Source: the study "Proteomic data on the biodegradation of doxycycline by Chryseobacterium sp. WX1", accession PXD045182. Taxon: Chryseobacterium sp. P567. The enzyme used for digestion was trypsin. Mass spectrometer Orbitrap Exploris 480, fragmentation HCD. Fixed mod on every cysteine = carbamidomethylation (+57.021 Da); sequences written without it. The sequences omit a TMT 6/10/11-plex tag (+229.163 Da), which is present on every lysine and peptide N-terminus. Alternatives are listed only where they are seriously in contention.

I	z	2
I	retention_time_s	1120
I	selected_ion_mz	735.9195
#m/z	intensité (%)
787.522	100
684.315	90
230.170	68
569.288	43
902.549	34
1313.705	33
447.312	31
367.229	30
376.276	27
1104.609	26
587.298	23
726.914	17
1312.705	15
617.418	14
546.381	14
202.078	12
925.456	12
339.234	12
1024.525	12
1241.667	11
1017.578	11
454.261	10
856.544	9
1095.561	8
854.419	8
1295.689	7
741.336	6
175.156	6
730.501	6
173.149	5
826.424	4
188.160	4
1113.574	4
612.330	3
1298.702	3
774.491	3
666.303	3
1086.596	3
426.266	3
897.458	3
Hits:
1. HSDN(+0.98)GLAVAK (firm)
Mods: deamidation on N4
Formula: C58[13C]8H109N15[15N]2O20
Theoretical neutral mass: 1469.8244 Da
Bonds covered: 9 of 9
Measured neutral mass: 1469.824 Da
Residues the ladder does not order: none
Fragment assignments: 787.522 is y6, 684.315 is b4, 230.170 is intact tag, 569.288 is b3, 902.549 is y7, 447.312 is y2, 367.229 is b1, 376.276 is y1, 1104.609 is y9, 726.914 is p-H2O++, 617.418 is y4, 546.381 is y3, 925.456 is b7, 339.234 is a1, 1024.525 is b8, 1017.578 is y8, 454.261 is b2, 1095.561 is b9, 854.419 is b6, 741.336 is b5, 730.501 is y5, 826.424 is a6, 666.303 is b4-H2O, 1086.596 is y9-H2O, 426.266 is a2, 897.458 is a7